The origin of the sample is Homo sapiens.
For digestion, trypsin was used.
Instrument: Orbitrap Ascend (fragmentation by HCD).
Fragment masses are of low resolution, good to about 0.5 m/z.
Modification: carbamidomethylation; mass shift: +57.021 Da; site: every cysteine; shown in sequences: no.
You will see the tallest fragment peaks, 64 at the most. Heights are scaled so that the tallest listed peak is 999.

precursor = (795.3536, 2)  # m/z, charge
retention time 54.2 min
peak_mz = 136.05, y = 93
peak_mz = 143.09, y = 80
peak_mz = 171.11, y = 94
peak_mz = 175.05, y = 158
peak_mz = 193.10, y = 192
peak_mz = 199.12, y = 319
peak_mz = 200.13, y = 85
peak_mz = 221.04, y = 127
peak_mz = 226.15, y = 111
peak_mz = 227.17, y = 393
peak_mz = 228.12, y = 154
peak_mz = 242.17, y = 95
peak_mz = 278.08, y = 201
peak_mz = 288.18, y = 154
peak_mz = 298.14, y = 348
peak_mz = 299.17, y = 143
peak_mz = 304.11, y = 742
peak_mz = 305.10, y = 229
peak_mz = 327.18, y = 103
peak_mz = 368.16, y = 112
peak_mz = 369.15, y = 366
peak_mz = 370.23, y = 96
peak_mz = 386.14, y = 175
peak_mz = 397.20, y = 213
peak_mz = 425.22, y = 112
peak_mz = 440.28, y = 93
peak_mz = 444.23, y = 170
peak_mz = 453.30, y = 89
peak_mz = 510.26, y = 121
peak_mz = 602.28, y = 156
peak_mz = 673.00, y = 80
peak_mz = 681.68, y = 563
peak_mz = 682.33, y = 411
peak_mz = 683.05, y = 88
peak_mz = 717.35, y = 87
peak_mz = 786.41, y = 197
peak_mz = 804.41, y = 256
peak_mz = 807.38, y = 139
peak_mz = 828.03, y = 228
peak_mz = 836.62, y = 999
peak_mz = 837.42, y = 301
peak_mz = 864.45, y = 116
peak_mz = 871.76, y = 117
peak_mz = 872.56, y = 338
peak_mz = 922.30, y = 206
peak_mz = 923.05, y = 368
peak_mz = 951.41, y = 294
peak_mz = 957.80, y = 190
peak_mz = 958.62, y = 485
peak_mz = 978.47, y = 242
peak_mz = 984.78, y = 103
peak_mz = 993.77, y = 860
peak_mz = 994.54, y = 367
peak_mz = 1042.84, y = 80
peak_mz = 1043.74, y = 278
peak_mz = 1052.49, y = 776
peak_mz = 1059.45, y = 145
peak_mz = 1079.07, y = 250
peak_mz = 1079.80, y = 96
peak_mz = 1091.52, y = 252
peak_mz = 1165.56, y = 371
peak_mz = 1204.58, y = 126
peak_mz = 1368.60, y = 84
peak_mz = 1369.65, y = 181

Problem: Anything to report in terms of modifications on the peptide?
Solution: Yes, namely a heavy SILAC label on K14.

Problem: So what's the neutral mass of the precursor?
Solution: M = (m/z − 1.00728) × 2 = 1588.693 Da.

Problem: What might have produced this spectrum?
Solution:
#1 GYGFITFSDSECAK(+8) (prob. 0.99)

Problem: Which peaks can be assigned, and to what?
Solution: 1052.49 y9; 1165.56 y10; 951.41 y8; 804.41 y7; 397.20 a4; 278.08 b3; 193.10 a2; 1369.65 y12; 386.14 y3; 602.28 y5; 221.04 b2; 1204.58 b11; 510.26 a5; 425.22 b4; 368.16 y3-H2O; 226.15 y2; 136.05 immonium Y; 717.35 y6

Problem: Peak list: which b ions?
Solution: b2, b3, b4 and b11.

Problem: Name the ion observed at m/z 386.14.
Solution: The peak at m/z 386.14 is y3: the last 3 residues (CAK), charge 1+.

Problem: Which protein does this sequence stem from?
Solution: RNA-binding protein 39 (RBM39, Q14498), residues 292 to 305.